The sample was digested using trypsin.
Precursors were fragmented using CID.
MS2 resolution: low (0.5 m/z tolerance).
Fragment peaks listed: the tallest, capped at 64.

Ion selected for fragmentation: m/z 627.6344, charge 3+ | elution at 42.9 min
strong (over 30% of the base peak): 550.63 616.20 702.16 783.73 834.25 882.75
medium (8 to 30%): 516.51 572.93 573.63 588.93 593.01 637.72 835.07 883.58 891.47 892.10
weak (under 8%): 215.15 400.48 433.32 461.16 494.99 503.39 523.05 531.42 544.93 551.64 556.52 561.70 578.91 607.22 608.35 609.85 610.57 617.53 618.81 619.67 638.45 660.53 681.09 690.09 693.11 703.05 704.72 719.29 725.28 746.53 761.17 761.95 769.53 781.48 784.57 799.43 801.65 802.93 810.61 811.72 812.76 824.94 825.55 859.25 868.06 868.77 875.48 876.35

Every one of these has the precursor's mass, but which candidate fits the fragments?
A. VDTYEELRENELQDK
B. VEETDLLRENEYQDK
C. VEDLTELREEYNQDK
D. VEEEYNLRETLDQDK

Candidate A, VDTYEELRENELQDK. The b and y ion matches total 15 for A, 5 for B, 5 for C and 7 for D.

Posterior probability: 99%
Ions assigned:
- 215.15: b2
- 461.16: b4-H2O
- 503.39: y4
- 516.51: y8 2+
- 572.93: y9 2+
- 616.20: b10-H2O 2+
- 637.72: y10 2+
- 702.16: y11 2+
- 719.29: b6-H2O
- 783.73: y12 2+
- 834.25: y13 2+
- 868.06: b14 2+
- 875.48: y7
- 891.47: y14 2+